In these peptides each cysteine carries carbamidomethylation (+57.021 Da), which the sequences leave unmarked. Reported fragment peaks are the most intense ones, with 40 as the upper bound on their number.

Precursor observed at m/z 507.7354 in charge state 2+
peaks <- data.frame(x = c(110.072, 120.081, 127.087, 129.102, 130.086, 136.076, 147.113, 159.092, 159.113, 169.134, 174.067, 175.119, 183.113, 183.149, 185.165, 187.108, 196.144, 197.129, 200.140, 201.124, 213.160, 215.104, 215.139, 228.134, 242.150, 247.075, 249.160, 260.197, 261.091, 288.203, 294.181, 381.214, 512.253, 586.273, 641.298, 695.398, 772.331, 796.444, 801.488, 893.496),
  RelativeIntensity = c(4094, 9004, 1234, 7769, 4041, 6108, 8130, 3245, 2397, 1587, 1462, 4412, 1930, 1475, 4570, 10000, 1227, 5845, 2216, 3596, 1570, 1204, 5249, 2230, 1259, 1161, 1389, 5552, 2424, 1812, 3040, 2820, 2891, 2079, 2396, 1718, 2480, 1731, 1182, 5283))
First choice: ELMEMSFK
ID confidence: secure
PTMs: none | Elemental formula: C44H71N9O14S2 | Calculated monoisotopic mass: 1013.4562 Da | Precursor error: +0.1 ppm | Bonds covered: 6 of 7 | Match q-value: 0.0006 | Observed mass: 1013.456 Da
Marked peaks:
- 120.081: imm F
- 129.102: y1-H2O
- 130.086: y1-NH3
- 147.113: y1
- 215.139: a2
- 294.181: y2
- 381.214: y3
- 512.253: y4
- 641.298: y5
- 772.331: y6

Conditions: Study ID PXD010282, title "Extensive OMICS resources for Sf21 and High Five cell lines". The study's record names Spodoptera frugiperda and Trichoplusia ni. The sample: strain: Sf21; material: cells; extract: tryptic peptides, high pH reversed-phase prefractionated; method: MaxQuant Andromeda peak list, HCD FTMS. Enzyme: trypsin. These are deconvoluted peaks, so an ion of higher charge, the precursor included, can appear at its 1+ m/z.